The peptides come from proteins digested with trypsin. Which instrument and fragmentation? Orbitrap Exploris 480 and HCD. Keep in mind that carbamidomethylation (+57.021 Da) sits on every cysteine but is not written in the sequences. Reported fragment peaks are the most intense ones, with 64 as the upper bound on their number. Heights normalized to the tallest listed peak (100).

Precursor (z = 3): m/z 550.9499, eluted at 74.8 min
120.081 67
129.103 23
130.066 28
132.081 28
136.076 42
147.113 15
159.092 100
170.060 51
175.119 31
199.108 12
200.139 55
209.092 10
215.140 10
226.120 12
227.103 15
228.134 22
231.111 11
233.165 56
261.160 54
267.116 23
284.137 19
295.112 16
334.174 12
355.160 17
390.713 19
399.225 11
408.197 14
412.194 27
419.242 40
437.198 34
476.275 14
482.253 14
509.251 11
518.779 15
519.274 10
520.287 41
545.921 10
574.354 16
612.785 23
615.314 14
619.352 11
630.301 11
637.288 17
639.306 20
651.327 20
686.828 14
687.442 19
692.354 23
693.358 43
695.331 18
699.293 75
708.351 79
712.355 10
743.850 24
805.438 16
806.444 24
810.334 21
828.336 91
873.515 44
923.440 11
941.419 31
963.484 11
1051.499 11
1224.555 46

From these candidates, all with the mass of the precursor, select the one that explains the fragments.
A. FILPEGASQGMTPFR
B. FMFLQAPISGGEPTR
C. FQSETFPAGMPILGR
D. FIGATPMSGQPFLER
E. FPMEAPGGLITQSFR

A; FILPEGASQGMTPFR. In terms of matched b and y ions, the counts are 9 for A, 1 for B, 1 for C, 2 for D and 1 for E.

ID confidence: 0.99
Ions assigned:
708.351: y6
120.081: Imm-F
233.165: a2
261.160: b2
520.287: y4
419.242: y3
175.119: y1
639.306: y12^2
651.327: y5
355.160: int(PEGA)
923.440: y8
630.301: y12-H2O^2
1051.499: y10
Likely interfering peptide: WNKPWIEFDMMR [z=3] - y3 437.198, y5 699.293, b5 712.355, y6 828.336, y7 941.419, y9 1224.555